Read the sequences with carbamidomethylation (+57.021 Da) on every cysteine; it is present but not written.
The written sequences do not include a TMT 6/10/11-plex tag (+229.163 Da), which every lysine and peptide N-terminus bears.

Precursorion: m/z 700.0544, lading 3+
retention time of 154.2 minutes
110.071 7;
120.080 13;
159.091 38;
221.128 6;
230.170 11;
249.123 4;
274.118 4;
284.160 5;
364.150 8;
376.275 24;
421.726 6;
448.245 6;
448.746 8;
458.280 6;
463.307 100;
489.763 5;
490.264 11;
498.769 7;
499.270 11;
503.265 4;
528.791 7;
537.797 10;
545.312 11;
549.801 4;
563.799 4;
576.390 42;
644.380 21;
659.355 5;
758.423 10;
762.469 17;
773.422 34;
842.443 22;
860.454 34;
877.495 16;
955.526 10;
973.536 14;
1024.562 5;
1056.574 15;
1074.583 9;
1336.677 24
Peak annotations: y2 (463.31) | y3 (576.39) | W immonium (159.09) | b5 (773.42) | b6 (860.45) | y1 (376.28) | b10 (1336.68) | b6-H2O (842.44) | b4 (644.38) | y4 (762.47) | y5 (877.50) | b8-H2O (1056.57) | b7 (973.54) | F immonium (120.08) | b3 (545.31) | intact tag (230.17) | b7-H2O (955.53) | b8 (1074.58) | internal-TFD (364.15) | internal-TF-CO (221.13) | b2 (458.28) | y6 (1024.56) | internal-TF (249.12)
Putative peptide: VESVESLTFDWISK (prob. 0.99)
Monoisotopic mass: 2097.1400 Da
Mass error: +0.7 ppm
Bonds covered: 12 of 13
Observed mass: 2097.141 Da
Order taken from the database: V1-E2

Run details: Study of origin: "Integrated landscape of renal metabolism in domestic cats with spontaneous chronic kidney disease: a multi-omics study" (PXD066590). Sampled organism(s): Felis catus. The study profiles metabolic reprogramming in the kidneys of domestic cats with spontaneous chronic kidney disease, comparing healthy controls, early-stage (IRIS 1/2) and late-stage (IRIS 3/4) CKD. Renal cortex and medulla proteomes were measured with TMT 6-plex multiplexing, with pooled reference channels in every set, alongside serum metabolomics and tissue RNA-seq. Recorded for this sample: material: kidney cortex. Digested with trypsin. Acquired on Orbitrap Fusion Lumos.